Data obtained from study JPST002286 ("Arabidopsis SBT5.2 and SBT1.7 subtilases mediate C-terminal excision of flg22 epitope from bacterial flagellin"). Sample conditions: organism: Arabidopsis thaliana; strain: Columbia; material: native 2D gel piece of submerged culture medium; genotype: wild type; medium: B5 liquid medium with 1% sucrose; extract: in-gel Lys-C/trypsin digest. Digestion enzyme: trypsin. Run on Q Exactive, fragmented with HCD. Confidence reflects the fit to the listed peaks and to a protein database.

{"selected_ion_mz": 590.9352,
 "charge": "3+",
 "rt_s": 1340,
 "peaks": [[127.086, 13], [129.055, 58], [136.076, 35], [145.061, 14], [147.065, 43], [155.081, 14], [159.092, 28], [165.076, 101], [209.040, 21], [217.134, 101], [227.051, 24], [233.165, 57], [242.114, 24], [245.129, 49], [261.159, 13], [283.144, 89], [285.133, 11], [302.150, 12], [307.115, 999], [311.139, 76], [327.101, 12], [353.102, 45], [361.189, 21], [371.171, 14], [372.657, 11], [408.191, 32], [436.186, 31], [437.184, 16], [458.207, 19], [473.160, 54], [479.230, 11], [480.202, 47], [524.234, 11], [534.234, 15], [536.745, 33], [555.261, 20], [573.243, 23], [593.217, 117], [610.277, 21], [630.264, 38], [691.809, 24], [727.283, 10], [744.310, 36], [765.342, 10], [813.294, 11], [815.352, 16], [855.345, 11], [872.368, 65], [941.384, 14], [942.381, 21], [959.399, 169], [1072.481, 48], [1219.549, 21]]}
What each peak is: 136.076 imm(Y); 145.061 b2; 242.114 b3; 302.150 internal GPF; 371.171 b4-H2O; 372.657 y6²⁺; 408.191 internal PFY; 436.186 y3; 458.207 internal FYF; 480.202 y9²⁺; 534.234 b5-H2O; 536.745 y10²⁺; 555.261 internal PFYF; 573.243 y4; 610.277 y11²⁺; 630.264 y5; 691.809 y12²⁺; 727.283 y6-NH3; 744.310 y6; 765.342 y13²⁺; 815.352 y7; 855.345 y8-NH3; 872.368 y8; 941.384 y9-H2O; 942.381 y9-NH3; 959.399 y9; 1072.481 y10; 1219.549 y11
Leading candidate: SGPFYFISGANGHC[+57.0215]EK
Chance of being right: 99%
Close rivals: none in contention
Mass error: +0.3 ppm
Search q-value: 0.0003
Precursor neutral mass: 1769.784 Da
Residues the ladder does not order: S1-G2, C14-K16